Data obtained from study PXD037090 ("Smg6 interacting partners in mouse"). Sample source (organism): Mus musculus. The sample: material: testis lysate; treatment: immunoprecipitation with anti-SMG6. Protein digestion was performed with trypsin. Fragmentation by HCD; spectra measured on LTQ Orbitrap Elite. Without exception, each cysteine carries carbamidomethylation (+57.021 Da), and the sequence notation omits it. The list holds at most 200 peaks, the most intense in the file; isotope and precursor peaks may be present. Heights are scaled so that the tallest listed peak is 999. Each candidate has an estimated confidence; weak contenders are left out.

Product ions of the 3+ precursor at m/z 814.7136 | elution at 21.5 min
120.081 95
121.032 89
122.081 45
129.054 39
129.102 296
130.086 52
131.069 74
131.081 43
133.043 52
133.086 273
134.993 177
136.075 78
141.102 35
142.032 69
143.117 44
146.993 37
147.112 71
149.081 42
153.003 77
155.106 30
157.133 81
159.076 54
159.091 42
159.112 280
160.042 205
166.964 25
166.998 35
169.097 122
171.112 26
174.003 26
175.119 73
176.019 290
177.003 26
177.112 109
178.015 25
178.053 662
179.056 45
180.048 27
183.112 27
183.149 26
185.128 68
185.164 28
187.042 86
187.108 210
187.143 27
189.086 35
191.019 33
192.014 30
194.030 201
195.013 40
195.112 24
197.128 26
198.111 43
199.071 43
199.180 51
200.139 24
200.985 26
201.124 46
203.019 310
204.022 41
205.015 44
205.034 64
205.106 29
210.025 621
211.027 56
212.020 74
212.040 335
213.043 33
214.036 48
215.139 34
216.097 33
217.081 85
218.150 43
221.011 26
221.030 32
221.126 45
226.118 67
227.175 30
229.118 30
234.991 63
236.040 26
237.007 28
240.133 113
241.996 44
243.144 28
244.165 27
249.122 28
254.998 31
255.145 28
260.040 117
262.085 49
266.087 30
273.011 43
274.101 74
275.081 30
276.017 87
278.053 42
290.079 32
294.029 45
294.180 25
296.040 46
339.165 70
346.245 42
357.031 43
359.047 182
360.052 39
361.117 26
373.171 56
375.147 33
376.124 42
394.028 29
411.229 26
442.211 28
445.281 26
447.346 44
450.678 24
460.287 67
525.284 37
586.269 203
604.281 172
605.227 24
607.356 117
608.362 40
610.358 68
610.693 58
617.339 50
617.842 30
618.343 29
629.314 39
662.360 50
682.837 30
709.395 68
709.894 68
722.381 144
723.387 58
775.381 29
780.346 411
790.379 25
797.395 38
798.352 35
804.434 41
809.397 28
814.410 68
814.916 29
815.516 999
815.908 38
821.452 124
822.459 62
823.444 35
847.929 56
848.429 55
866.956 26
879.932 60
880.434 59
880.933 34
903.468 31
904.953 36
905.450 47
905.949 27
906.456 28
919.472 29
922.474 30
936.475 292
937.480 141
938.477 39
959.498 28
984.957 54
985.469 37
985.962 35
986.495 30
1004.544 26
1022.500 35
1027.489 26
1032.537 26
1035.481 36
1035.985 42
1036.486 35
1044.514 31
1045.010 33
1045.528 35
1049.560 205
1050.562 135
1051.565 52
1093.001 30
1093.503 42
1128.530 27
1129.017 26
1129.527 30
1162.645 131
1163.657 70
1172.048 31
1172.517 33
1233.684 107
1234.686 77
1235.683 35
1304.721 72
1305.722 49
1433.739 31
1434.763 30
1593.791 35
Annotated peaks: [(120.081, "F immonium"), (129.102, "y1-H2O"), (130.086, "y1-NH3"), (133.043, "C(cam) immonium"), (147.112, "y1"), (159.112, "a2"), (169.097, "b2-H2O"), (187.108, "b2"), (200.139, "y2-H2O"), (201.124, "y2-NH3"), (218.150, "y2"), (240.133, "b3-H2O"), (274.101, "SAD internal"), (346.245, "y3"), (361.117, "CEA internal"), (373.171, "b4"), (375.147, "SADT internal"), (411.229, "y7^2"), (460.287, "y4"), (525.284, "y9^2"), (607.356, "y5"), (608.362, "y5 isotope"), (617.339, "y11^2"), (617.842, "y11^2 isotope"), (618.343, "y11^2 2nd isotope"), (722.381, "y6"), (723.387, "y6 isotope"), (797.395, "y14^2"), (821.452, "y7"), (822.459, "y7 isotope"), (847.929, "y15^2"), (848.429, "y15^2 isotope"), (904.953, "y16^2"), (905.450, "y16^2 isotope"), (905.949, "y16^2 2nd isotope"), (906.456, "y16^2 3rd isotope"), (936.475, "y8"), (937.480, "y8 isotope"), (938.477, "y8 2nd isotope"), (984.957, "y17^2"), (1032.537, "y9-NH3"), (1035.481, "y18^2"), (1035.985, "y18^2 isotope"), (1036.486, "y18^2 2nd isotope"), (1049.560, "y9"), (1050.562, "y9 isotope"), (1051.565, "y9 2nd isotope"), (1093.001, "y19^2"), (1093.503, "y19^2 isotope"), (1162.645, "y10"), (1163.657, "y10 isotope"), (1233.684, "y11"), (1234.686, "y11 isotope"), (1235.683, "y11 2nd isotope"), (1304.721, "y12"), (1305.722, "y12 isotope"), (1593.791, "y14")]
Proposed peptide: VSADTCNTCEAALLDVDFNKAK
Reliability: 99%
Next best: none in contention
Modified residues: only the fixed ones
Elemental formula: C101H164N28O38S2
Monoisotopic mass: 2441.1203 Da
Precursor error: -0.5 ppm
Intensity explained: 30%
Cleavages seen: 19 of 21
Order not shown by the fragments: V1-S2, C9-E10